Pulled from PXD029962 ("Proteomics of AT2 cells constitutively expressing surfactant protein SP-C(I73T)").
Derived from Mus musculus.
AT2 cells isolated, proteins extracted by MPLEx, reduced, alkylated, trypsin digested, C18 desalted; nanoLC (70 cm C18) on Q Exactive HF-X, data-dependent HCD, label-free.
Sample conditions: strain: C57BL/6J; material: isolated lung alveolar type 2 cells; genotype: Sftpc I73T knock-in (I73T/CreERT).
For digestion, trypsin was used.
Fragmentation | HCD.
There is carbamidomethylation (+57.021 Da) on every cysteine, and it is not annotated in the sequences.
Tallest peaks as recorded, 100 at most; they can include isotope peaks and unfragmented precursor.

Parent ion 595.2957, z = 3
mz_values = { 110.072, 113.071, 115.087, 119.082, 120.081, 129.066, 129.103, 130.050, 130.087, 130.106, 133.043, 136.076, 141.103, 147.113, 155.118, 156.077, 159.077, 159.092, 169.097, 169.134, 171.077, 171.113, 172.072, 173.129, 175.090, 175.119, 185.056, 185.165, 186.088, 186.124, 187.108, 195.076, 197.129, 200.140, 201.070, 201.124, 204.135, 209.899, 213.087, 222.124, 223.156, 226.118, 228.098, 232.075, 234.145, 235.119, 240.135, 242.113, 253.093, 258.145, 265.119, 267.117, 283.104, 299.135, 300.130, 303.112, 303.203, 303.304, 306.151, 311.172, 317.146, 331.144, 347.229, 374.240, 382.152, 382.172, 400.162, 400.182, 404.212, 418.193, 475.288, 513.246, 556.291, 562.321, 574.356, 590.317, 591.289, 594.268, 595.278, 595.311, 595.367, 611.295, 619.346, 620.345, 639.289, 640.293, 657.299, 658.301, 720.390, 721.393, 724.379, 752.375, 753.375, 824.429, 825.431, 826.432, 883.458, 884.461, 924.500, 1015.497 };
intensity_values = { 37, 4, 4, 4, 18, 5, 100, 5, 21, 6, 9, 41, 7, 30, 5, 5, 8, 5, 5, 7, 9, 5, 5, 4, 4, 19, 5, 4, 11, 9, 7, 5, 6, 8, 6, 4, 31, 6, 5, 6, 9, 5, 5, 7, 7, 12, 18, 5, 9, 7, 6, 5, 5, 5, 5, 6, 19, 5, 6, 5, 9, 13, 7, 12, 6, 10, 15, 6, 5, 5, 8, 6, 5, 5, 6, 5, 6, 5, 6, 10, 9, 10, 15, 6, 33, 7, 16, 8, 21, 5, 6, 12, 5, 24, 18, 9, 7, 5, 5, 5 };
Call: EKFDHIMYTGSTAVGK
Reliability: 99%
Modified residues: none
Theoretical neutral mass: 1782.8611 Da
Precursor error: +2.4 ppm
Matched intensity: 53%
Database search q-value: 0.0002
Protein: Aldehyde dehydrogenase, dimeric NADP-preferring (Aldh3a1, P47739)
Species: Mus musculus
Peaks accounted for: immonium H at 110.072, immonium F at 120.081, y1-H2O at 129.103, y1-NH3 at 130.087, y1-H2O M+1 at 130.106, immonium Y at 136.076, y1 at 147.113, y2-H2O at 186.124, y2-NH3 at 187.108, y2 at 204.135, b2-H2O at 240.135, b2 at 258.145, y3 at 303.203, int. GSTA at 317.146, y4 at 374.240, int. FDH at 400.162, y5 at 475.288, int. FDHI at 513.246, y6 at 562.321, y7 at 619.346, y7 M+1 at 620.345, b5-H2O at 639.289, b5-H2O M+1 at 640.293, b5 at 657.299, b5 M+1 at 658.301, y8 at 720.390, y8 M+1 at 721.393, b6-H2O at 752.375, b6-H2O M+1 at 753.375, y9 at 883.458, y9 M+1 at 884.461